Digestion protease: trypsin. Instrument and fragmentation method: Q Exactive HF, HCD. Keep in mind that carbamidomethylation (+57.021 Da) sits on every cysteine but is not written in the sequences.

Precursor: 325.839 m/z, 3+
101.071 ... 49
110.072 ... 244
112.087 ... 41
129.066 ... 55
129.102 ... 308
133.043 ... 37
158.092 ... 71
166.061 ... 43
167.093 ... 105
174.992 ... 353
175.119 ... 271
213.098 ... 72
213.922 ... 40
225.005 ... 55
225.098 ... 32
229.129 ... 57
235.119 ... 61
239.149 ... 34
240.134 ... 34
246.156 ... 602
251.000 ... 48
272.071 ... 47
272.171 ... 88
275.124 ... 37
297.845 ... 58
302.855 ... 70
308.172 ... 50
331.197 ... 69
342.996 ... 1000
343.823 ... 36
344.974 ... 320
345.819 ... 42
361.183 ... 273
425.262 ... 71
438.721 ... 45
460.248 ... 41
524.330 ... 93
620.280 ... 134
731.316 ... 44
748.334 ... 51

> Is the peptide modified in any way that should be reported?
None to report.

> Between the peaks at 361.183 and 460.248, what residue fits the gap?
They sit 99.065 apart, and that matches valine (V) (residue mass 99.068).

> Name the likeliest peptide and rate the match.
VKQCVDAR (prob. 99%)

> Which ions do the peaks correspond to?
101.071: imm. Q, 112.087: imm. R-NH3, 133.043: imm. C(cam), 158.092: y1-NH3, 175.119: y1, 229.129: y2-NH3, 246.156: y2, 361.183: y3, 438.721: y7++, 460.248: y4, 620.280: y5, 731.316: y6-NH3, 748.334: y6